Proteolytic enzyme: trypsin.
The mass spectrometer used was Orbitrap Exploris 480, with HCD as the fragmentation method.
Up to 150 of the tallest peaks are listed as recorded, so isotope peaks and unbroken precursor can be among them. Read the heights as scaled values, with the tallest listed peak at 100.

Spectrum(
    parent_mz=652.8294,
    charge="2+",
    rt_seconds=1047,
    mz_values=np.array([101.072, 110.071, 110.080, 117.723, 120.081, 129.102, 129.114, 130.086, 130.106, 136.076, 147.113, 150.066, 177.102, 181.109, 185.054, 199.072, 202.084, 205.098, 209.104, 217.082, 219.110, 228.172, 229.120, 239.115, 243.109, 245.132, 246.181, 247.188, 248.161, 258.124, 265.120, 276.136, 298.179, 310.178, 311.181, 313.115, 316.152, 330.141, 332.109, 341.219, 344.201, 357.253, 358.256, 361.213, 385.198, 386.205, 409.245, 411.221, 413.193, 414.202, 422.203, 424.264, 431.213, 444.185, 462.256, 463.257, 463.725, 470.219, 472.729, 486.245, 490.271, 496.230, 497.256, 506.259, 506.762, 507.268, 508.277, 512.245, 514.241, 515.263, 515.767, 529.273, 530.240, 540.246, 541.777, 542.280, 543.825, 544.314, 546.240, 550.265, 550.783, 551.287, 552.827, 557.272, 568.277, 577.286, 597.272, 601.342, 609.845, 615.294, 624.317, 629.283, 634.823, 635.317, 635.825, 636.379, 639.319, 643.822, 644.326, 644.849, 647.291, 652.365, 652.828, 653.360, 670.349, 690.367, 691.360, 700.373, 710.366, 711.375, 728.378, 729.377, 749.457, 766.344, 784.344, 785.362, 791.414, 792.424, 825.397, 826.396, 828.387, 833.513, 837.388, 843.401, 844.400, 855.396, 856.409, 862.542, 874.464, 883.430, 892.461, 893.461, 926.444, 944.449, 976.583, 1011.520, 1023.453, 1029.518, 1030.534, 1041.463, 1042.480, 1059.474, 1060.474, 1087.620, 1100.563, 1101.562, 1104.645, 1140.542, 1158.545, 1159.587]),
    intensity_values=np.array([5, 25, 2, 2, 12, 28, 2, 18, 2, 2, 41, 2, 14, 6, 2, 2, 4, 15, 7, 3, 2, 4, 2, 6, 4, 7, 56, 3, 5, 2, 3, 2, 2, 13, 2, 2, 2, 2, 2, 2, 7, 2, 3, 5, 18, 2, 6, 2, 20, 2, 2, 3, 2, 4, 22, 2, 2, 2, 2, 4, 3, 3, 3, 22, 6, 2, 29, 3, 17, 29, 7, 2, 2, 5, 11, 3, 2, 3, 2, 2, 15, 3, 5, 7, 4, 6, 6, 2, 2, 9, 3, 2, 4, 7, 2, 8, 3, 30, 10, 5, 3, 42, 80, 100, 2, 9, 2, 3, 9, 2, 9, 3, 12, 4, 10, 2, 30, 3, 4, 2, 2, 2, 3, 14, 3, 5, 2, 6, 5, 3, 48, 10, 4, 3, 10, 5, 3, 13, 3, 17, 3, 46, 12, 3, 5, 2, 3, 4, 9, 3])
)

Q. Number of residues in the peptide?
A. 12 residues long.

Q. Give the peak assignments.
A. 147.113 = y1, 246.181 = y2, 361.213 = y3, 462.256 = y4, 577.286 = y5, 690.367 = y6, 791.414 = y7, 892.461 = y8, 1029.518 = y9, 515.263 = y9++, 1100.563 = y10, 550.783 = y10++, 624.317 = y11++, 205.098 = b2, 276.136 = b3, 413.193 = b4, 514.241 = b5, 615.294 = b6, 728.378 = b7, 843.401 = b8, 422.203 = b8++, 944.449 = b9, 472.729 = b9++, 1059.474 = b10, 530.240 = b10++, 1158.545 = b11, 129.102 = y1-H2O, 130.086 = y1-NH3, 228.172 = y2-H2O, 1011.520 = y9-H2O, 506.259 = y9-H2O++, 541.777 = y10-H2O++, 258.124 = b3-H2O, 496.230 = b5-H2O, 710.366 = b7-H2O, 825.397 = b8-H2O, 926.444 = b9-H2O, 463.725 = b9-H2O++, 1041.463 = b10-H2O, 1140.542 = b11-H2O, 177.102 = a2, 385.198 = a4, 486.245 = a5, 700.373 = a7, 643.822 = precursor-H2O++, 652.828 = precursor++, 181.109 = int. AH-CO, 199.072 = int. DT-H2O, 209.104 = int. AH, 217.082 = int. DT, 229.120 = int. ID, 239.115 = int. HT, 316.152 = int. TDV, 332.109 = int. DTD, 431.213 = int. TTID, 110.071 = imm H, 120.081 = imm F, 130.106 = y1-H2O isotope, 247.188 = y2 isotope, 386.205 = a4 isotope, 463.257 = y4 isotope, 506.762 = y9-H2O++ isotope, 507.268 = y9-H2O++ 2nd isotope, 515.767 = y9++ isotope, 542.280 = y10-H2O++ isotope, 551.287 = y10++ isotope, 644.326 = precursor-H2O++ isotope, 711.375 = b7-H2O isotope, 729.377 = b7 isotope, 792.424 = y7 isotope, 826.396 = b8-H2O isotope, 844.400 = b8 isotope, 893.461 = y8 isotope, 1060.474 = b10 isotope, 1101.562 = y10 isotope

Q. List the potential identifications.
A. GFAHTTIDTDVK
Conf.: confident, 99%
Probably mixed in: SNQNLLKPYTK (2+, m/z 653.36): 202.084 = b2, 248.161 = y2, 330.141 = b3, 411.221 = y3, 444.185 = b4, 508.277 = y4, 557.272 = b5, 670.349 = b6, 749.457 = y6, 862.542 = y7, 976.583 = y8, 1104.645 = y9